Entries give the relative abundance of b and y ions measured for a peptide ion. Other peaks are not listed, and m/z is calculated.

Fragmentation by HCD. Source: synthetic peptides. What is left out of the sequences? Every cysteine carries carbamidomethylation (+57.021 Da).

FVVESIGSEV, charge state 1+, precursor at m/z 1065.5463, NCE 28
247.144 73 b2
334.161 18 y3
346.213 63 b3
391.182 31 y4
475.255 75 b4
504.266 62 y5
562.287 100 b5
591.298 62 y6
675.371 21 b6
720.341 18 y7
732.393 35 b7
819.425 30 b8

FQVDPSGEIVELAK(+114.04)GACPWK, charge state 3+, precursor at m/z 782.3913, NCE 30
147.113 5 y1
276.134 100 b2
333.192 3 y2
375.203 9 b3
430.245 28 y3
480.740 3 y7(2+)
490.230 8 b4
516.258 3 y8(2+)
572.800 3 y9(2+)
590.276 13 y4
637.322 3 y10(2+)
661.313 5 y5
686.856 2 y11(2+)
718.334 38 y6
743.398 2 y12(2+)
836.430 4 y14(2+)
860.378 7 b8
879.946 2 y15(2+)
928.472 49 y16(2+)
960.472 21 y7
973.463 7 b9
985.986 12 y17(2+)
1031.509 23 y8
1035.520 13 y18(2+)
1072.531 2 b10
1144.593 12 y9
1201.573 3 b11
1273.636 17 y10
1372.704 14 y11
1485.788 5 y12

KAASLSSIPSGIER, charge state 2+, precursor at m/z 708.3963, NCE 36
175.119 23 y1
200.139 9 b2
271.176 10 b3
358.208 6 b4
471.293 13 b5
474.267 4 y4
558.325 4 b6
561.299 4 y5
645.357 5 b7
658.352 99 y6
758.441 6 b8
771.436 17 y7
858.468 39 y8
945.500 100 y9
999.547 2 b11
1058.584 35 y10
1145.616 41 y11
1216.653 52 y12
1287.690 40 y13

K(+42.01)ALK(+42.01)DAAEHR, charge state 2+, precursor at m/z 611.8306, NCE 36
175.119 40 y1
242.150 86 b2
312.178 60 y2
355.234 52 b3
434.717 16 y7(2+)
441.220 13 y3
491.259 9 y8(2+)
512.258 17 y4
525.340 2 b4
526.778 2 y9(2+)
583.295 83 y5
698.322 100 y6
868.427 83 y7
981.511 95 y8
1052.548 54 y9

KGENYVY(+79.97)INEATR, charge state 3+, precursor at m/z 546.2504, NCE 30
175.119 15 y1
276.167 13 y2
347.204 34 y3
429.209 11 b4
467.689 10 b7(2+)
476.246 43 y4
590.289 86 y5
592.273 48 b5
691.341 100 b6
703.373 27 y6
934.371 56 b7
946.403 34 y7
1047.455 10 b8
1161.498 3 b9

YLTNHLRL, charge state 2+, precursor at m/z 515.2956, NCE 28
132.102 4 y1
269.677 3 y4(2+)
277.155 22 b2
288.203 9 y2
326.698 6 y5(2+)
377.222 35 y6(2+)
378.202 5 b3
401.287 12 y3
433.764 29 y7(2+)
449.748 9 b7(2+)
538.346 16 y4
629.304 4 b5
652.389 24 y5
742.388 3 b6
753.437 100 y6
866.521 10 y7

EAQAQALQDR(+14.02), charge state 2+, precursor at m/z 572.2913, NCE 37
189.135 68 y1
201.087 9 b2
304.162 22 y2
329.146 27 b3
432.220 39 y3
545.304 58 y4
616.341 100 y5
744.400 64 y6
815.437 97 y7
943.496 13 y8

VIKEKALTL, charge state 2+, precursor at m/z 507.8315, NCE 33
132.102 19 y1
213.160 24 b2
233.150 38 y2
391.760 2 b7(2+)
401.755 39 y7(2+)
458.297 19 y8(2+)
470.297 6 b4
545.366 12 y5
669.429 7 b6
674.408 31 y6
782.513 11 b7
802.503 100 y7
883.561 2 b8
915.587 9 y8

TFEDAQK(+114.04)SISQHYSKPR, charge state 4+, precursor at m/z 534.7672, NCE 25
175.119 3 y1
249.123 29 b2
272.172 1 y2
378.166 3 b3
394.214 4 y6(2+)
400.267 1 y3
458.243 4 y7(2+)
467.717 4 b7(2+)
482.260 12 y11(3+)
487.299 6 y4
493.193 4 b4
501.759 28 y8(2+)
524.946 5 y12(3+)
548.625 16 y13(3+)
558.301 18 y9(2+)
564.230 3 b5
586.968 21 y14(3+)
601.817 54 y10(2+)
622.299 2 b15(3+)
629.982 100 y15(3+)
650.362 5 y5
679.005 39 y16(3+)
692.289 4 b6
722.886 18 y11(2+)
786.916 3 y12(2+)
787.421 5 y6
822.434 4 y13(2+)
879.948 3 y14(2+)

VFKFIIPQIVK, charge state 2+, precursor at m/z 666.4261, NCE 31
147.113 27 y1
246.181 16 y2
247.144 27 b2
359.265 20 y3
375.239 14 b3
405.776 4 y7(2+)
487.324 44 y4
522.307 38 b4
543.358 71 y9(2+)
584.377 100 y5
616.892 17 y10(2+)
635.392 17 b5
697.461 100 y6
748.476 12 b6
810.545 87 y7
957.613 97 y8
973.587 7 b8
1085.708 67 y9
1232.776 30 y10